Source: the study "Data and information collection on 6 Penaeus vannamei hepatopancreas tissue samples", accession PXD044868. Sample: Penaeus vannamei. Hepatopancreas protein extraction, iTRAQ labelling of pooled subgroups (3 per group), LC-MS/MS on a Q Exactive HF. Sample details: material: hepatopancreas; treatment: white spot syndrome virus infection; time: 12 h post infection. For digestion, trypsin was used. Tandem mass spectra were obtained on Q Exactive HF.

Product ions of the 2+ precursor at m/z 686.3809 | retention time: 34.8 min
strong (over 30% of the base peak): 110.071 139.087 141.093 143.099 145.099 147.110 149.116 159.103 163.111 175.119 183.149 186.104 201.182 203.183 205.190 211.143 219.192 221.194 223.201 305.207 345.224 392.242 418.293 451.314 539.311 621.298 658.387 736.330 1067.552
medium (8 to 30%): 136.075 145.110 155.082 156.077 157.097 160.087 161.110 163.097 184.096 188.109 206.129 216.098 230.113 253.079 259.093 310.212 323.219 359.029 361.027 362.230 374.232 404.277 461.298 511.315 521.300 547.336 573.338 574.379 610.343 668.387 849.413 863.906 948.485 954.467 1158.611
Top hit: [iTRAQ8plex]-LEHDLDGLR
Est. probability: 25%
Competing matches: [iTRAQ8plex]-LEHDIDGLR [25%]
The sequence fits with Ile and with Leu.
Peak identities (first sequence):
110.071 imm. H
175.119 y1
345.224 y3
418.293 b1
547.336 b2
573.338 y5
954.467 y8